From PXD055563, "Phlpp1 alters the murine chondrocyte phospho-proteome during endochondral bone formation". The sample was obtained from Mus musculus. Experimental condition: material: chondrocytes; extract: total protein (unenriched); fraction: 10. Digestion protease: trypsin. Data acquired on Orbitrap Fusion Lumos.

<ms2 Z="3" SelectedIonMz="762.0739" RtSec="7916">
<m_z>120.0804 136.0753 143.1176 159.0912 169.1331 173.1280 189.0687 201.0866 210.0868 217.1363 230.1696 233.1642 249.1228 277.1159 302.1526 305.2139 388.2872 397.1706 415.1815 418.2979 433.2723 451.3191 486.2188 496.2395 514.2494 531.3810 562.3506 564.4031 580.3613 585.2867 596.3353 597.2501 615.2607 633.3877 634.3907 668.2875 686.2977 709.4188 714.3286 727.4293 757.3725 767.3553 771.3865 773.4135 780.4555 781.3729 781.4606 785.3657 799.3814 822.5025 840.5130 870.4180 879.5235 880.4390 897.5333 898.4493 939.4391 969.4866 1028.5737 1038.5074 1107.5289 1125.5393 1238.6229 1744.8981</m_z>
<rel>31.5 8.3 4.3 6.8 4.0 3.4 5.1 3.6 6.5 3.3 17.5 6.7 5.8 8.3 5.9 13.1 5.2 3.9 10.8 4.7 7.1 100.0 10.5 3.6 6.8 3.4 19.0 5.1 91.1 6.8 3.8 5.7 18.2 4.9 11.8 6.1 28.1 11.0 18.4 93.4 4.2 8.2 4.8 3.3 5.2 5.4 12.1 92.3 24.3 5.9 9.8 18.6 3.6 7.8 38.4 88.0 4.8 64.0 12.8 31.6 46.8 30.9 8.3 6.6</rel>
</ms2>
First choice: VPSTEAEALASSLMGLFEK[TMTpro]
Certainty: near certain
Mods: a TMTpro tag on K19
Precursor error: +0.3 ppm
Intensity explained: 76%
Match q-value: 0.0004
From protein: Rab GDP dissociation inhibitor beta (Gdi2, Q61598)
Residues: 119-137
Organism: Mus musculus
Precursor neutral mass: 2283.200 Da
Order taken from the database: V1-E5, S11-L13
Annotation: y_1+ 451.3191 | y_3+ 727.4293 | b_8+ 785.3657 | y_2+ 580.3613 | b_9+ 898.4493 | b_10+ 969.4866 | y_5+ 897.5333 | b_11-H2O+ 1038.5074 | imm. F 120.0804 | b_12-H2O+ 1125.5393 | y_2-H2O+ 562.3506 | b_7+ 714.3286 | int PSTEAE 615.2607 | whole tag 305.2139 | y_6+ 1028.5737 | y_3-H2O+ 709.4188 | int PSTE 415.1815 | int PSTEA 486.2188 | y_4+ 840.5130 | int FE 277.1159 | b_13-H2O+ 1238.6229 | b_8-H2O+ 767.3553 | b_9-H2O+ 880.4390 | b_6+ 585.2867 | b_5+ 514.2494 | y_4-H2O+ 822.5025 | int LMG 302.1526 | int FE-CO 249.1228 | int MG 189.0687 | a_8+ 757.3725 | a_2+ 169.1331 | int EA 201.0866 | y_5-H2O+ 879.5235 | b_5-H2O+ 496.2395